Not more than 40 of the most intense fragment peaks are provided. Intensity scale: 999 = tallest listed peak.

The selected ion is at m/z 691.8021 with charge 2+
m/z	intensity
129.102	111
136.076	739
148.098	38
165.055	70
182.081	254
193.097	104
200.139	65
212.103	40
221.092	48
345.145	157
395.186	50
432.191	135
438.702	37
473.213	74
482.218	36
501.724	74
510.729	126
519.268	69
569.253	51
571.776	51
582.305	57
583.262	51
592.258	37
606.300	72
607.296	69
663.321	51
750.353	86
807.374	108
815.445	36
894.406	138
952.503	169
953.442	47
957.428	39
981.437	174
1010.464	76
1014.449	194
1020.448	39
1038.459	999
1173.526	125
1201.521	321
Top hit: RTNFSGSGSSGYY
Reliability: 0.99
Modified residues: none
Chemical formula: C59H83N17O22
Monoisotopic mass: 1381.5899 Da
Mass error: -0.2 ppm
Matched intensity: 75%
Precursor neutral mass: 1381.590 Da
Explained peaks:
136.08 imm Y
182.08 y1
193.10 int. GY-CO
221.09 int. GY
345.15 y2
395.19 b8-H2O²⁺
438.70 b9-H2O²⁺
482.22 b10-H2O²⁺
510.73 b11-H2O²⁺
519.27 b4
592.26 b12-H2O²⁺
606.30 b5
663.32 b6
750.35 b7
807.37 b8
894.41 b9
953.44 a10
981.44 b10
1010.46 a11
1020.45 b11-H2O
1038.46 b11
1173.53 a12
1201.52 b12

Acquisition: Taxon: Physcomitrium patens. Sample conditions: material: gametophore; extract: endogenous peptides. Was there a digestion step? No, the peptides were measured without protease treatment. Acquired on Q Exactive HF with HCD.